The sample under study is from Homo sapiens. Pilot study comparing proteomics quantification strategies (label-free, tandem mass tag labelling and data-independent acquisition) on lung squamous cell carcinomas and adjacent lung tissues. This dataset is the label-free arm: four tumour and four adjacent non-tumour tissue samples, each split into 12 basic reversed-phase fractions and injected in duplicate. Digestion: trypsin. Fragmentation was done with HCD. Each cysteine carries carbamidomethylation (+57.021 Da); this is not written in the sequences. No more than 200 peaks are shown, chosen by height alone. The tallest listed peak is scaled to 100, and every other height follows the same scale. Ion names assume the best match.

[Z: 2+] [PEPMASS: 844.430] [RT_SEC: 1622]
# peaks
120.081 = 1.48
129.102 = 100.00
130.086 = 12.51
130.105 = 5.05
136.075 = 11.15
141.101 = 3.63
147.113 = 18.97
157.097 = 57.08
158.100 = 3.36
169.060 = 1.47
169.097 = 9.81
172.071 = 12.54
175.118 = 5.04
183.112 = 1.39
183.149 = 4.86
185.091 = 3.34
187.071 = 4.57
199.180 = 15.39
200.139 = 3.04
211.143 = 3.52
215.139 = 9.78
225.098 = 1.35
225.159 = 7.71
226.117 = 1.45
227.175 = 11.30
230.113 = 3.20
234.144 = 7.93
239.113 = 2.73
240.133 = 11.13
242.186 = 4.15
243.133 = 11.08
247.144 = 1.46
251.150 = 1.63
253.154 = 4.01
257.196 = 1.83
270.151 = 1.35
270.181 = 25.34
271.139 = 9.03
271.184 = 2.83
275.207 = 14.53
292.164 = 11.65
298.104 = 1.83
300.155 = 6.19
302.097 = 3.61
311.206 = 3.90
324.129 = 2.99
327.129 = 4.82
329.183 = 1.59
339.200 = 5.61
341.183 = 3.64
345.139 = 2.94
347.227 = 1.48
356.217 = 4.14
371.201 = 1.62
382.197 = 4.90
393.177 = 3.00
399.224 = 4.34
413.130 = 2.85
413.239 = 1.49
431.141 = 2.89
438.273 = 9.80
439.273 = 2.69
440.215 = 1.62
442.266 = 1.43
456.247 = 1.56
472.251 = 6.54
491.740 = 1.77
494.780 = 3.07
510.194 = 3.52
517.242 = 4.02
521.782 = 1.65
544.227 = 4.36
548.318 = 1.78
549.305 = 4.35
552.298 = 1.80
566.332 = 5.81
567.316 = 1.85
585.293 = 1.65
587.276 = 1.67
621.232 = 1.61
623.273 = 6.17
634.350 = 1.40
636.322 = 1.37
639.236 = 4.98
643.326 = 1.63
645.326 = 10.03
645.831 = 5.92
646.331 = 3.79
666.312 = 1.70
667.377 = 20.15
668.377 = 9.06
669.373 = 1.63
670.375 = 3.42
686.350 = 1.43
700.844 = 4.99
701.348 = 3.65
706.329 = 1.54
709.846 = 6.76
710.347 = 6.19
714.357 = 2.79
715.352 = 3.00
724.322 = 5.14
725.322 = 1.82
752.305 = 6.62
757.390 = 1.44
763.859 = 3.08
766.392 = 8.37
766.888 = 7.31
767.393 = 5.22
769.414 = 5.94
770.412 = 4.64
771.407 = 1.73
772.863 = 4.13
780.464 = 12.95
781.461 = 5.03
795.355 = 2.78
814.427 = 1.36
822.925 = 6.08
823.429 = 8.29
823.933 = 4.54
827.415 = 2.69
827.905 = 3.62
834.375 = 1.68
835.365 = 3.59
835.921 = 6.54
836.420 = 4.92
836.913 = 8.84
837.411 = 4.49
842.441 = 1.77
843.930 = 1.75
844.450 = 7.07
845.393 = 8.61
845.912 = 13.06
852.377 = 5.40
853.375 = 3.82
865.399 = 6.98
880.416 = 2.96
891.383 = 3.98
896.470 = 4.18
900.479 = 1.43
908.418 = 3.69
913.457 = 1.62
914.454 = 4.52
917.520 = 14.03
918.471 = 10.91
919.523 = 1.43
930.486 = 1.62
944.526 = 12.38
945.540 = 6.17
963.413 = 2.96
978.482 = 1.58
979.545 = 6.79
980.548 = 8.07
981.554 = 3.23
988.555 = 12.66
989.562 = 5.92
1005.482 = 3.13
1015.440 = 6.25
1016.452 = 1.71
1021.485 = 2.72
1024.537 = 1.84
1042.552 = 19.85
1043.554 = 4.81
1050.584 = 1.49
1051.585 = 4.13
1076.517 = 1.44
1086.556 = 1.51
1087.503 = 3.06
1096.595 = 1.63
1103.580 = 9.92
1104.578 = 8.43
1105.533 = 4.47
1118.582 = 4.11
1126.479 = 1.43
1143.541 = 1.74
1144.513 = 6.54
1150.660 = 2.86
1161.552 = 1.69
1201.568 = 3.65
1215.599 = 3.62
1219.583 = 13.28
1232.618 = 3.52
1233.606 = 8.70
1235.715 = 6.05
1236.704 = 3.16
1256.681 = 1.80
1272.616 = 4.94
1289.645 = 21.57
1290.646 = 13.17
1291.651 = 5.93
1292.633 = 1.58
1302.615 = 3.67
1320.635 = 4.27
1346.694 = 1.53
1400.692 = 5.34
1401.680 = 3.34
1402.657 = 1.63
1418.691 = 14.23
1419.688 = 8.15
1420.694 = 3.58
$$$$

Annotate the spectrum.
  129.102 a1
  130.086 y1-17
  130.105 a1 isotope
  136.075 Y immonium
  147.113 y1
  157.097 b1
  158.100 b1 isotope
  169.060 EG-18 internal
  187.071 EG internal
  215.139 LT internal
  230.113 TQ internal
  242.186 a2
  243.133 LE internal
  251.150 HL internal
  257.196 y2-18
  270.181 b2
  271.184 b2 isotope
  275.207 y2
  292.164 YK internal
  300.155 LEG internal
  302.097 GED internal
  324.129 DAH internal
  393.177 TQY internal
  399.224 b3
  431.141 EGED internal
  438.273 y3
  439.273 y3 isotope
  456.247 b4
  494.780 y8^2+
  548.318 y4-18
  549.305 y4-17
  552.298 y9^2+
  566.332 y4
  585.293 b5
  636.322 y11-18^2+
  645.326 y11^2+
  645.831 y11^2+ isotope
  646.331 y11^2+ 2nd isotope
  667.377 y5
  668.377 y5 isotope
  700.844 y12-18^2+
  701.348 y12-18^2+ isotope
  709.846 y12^2+
  710.347 y12^2+ isotope
  757.390 y13-18^2+
  766.392 y13^2+
  766.888 y13^2+ isotope
  767.393 y13^2+ 2nd isotope
  780.464 y6
  781.461 y6 isotope
  835.921 precursor-17^2+
  836.420 precursor-17^2+ isotope
  880.416 a8
  908.418 b8
  917.520 y7
  988.555 y8
  989.562 y8 isotope
  1021.485 b9
  1086.556 y9-17
  1103.580 y9
  1104.578 y9 isotope
  1215.599 y10-17
  1232.618 y10
  1272.616 y11-17
  1289.645 y11
  1290.646 y11 isotope
  1291.651 y11 2nd isotope
  1400.692 y12-18
  1418.691 y12
  1419.688 y12 isotope
  1420.694 y12 2nd isotope

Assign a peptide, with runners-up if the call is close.
(+43.01)-LLEGEDAHLTQYKK
Est. probability: 90%

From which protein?
Keratin, type I cytoskeletal 17 (KRT17, Q04695), residues 387 to 400.

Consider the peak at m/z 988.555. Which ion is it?
The signal at m/z 988.555 corresponds to y8, namely the last 8 residues (AHLTQYKK), charge 1+.

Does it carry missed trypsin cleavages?
Yes, 1; the enzyme did not cut after K13.